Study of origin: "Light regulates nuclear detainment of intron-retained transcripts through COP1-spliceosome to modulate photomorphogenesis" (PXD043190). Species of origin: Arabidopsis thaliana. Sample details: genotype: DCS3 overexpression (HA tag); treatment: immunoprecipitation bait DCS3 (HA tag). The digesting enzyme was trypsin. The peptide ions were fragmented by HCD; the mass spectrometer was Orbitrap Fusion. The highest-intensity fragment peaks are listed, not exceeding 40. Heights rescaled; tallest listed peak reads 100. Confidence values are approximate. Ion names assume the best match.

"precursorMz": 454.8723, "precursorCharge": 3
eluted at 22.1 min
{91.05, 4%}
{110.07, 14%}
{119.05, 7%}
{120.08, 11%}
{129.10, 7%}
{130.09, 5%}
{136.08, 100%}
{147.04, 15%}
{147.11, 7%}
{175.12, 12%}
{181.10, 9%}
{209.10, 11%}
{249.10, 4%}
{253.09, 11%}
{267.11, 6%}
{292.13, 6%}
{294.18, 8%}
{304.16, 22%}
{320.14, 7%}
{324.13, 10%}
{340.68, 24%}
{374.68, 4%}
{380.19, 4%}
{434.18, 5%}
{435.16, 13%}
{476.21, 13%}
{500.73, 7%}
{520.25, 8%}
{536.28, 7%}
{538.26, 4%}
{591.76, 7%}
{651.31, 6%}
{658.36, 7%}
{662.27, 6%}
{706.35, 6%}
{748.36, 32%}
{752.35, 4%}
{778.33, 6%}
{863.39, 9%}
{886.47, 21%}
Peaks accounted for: y1 +K 147.11, y2 +F 294.18, y5 +DNQ 651.31, y6 +P 748.36, y6++ 374.68, y7 +D 863.39, y8++ +H 500.73, y1-H2O 129.10, y1-NH3 130.09, y10-NH3++ 591.76, int(AH) 209.10, int(HD) 253.09, int(AHD) 324.13, imm(H) 110.07, imm(F) 120.08, imm(Y) 136.08
Best candidate: YQAHDPDNQFK, probability 99%
PTMs: none
Formula: C60H83N17O20
Precursor error: -3.6 ppm
Cleavages seen: 6 of 10
Precursor neutral mass: 1361.595 Da
Residues the ladder does not order: Y1-A3, D7-Q9